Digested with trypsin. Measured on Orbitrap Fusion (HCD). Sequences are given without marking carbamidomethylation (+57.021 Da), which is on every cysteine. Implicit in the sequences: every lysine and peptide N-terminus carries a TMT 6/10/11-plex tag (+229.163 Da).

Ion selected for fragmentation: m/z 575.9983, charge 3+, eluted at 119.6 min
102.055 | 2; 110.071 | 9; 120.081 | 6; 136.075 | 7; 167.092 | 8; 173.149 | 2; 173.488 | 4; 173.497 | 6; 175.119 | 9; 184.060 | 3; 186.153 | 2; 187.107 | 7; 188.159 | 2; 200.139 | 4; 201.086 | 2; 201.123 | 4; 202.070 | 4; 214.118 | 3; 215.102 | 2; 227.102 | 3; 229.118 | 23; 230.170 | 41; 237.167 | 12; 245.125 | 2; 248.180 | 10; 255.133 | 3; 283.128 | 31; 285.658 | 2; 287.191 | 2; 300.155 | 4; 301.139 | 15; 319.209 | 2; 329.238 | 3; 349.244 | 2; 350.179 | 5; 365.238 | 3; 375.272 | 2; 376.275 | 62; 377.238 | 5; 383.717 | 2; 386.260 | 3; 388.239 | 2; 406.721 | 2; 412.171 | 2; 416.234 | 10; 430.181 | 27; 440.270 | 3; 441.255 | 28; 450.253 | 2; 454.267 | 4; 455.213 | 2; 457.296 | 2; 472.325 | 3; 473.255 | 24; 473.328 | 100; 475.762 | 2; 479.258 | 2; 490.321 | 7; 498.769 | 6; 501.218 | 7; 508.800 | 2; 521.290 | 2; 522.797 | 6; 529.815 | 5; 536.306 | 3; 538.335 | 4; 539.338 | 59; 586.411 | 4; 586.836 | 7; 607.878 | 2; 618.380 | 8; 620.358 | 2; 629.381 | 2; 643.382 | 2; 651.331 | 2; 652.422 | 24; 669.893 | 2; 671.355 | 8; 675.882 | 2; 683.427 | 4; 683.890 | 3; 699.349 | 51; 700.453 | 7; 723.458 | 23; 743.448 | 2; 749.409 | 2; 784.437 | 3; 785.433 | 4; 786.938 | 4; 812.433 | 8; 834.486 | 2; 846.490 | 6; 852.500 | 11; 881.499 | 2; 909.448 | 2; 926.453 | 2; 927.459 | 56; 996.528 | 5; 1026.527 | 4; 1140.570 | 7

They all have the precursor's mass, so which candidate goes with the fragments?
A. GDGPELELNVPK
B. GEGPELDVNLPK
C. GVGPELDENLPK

It's B: GEGPELDVNLPK.

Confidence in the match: 99%
Fragment ions: [(102.06, "imm. E"), (230.17, "whole tag"), (237.17, "y(2)²⁺"), (287.19, "b(1)"), (376.28, "y(1)"), (388.24, "a(2)"), (416.23, "b(2)"), (455.21, "internal-PELD"), (473.26, "b(3)"), (473.33, "y(2)"), (586.41, "y(3)"), (671.36, "a(5)"), (683.43, "y(4)-NH3"), (699.35, "b(5)"), (700.45, "y(4)"), (784.44, "a(6)"), (812.43, "b(6)"), (909.45, "b(7)-H2O"), (927.46, "b(7)"), (1026.53, "b(8)"), (1140.57, "b(9)")]